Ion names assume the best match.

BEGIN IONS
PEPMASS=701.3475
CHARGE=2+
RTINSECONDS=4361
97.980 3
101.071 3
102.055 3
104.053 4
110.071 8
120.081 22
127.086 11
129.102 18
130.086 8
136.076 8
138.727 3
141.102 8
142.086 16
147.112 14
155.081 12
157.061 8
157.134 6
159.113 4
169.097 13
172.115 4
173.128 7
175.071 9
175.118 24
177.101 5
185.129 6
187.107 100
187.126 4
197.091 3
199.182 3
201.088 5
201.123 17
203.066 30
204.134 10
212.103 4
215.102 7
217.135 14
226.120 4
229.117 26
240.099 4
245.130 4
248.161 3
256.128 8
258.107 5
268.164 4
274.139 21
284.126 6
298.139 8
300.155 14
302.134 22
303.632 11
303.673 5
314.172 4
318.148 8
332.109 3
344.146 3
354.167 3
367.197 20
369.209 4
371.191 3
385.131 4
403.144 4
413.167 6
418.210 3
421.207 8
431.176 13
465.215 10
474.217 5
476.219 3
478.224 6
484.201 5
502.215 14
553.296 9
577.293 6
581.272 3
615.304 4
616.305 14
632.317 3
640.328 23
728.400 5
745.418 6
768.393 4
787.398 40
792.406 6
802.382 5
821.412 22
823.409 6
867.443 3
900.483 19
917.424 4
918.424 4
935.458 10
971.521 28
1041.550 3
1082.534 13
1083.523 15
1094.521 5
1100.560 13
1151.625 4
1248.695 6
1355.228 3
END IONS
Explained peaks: y1+ 147.112; y2+ 204.134; y3+ 367.197; y4+ 553.296; y5+ 640.328; y6+ 787.398; y7+ 900.483; y8+ 971.521; y9+ 1100.560; b2+ 203.066; b3+ 302.134; b4+ 431.176; b5+ 502.215; y1-H2O+ 129.102; y1-NH3+ 130.086; y2-NH3+ 187.107; b3-H2O+ 284.126; b4-H2O+ 413.167; b5-H2O+ 484.201; a2+ 175.071; a3+ 274.139; a5+ 474.217; internal-AI-CO 157.134; internal-AI 185.129; internal-EA 201.088; internal-VE-CO 201.123; internal-DV 215.102; internal-VE 229.117; internal-VEA 300.155; internal-EAI 314.172; internal-DVE 344.146; internal-FSK[+58.0055] 421.207; imm. E 102.055; imm. F 120.081; imm. Y 136.076
Leading candidate: SDVEAIFSK[+58.0055]YGK
Conf.: 75%
Other possibilities: something else, probability 25%
Precursor neutral mass: 1400.680 Da

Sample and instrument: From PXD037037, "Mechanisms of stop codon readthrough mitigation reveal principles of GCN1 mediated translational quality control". The study covers Caenorhabditis elegans and Homo sapiens. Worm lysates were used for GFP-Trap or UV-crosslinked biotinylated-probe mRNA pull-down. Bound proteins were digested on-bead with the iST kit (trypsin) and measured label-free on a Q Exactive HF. The proteins were cleaved with trypsin. Tandem mass spectra were obtained on Q Exactive HF by means of HCD fragmentation.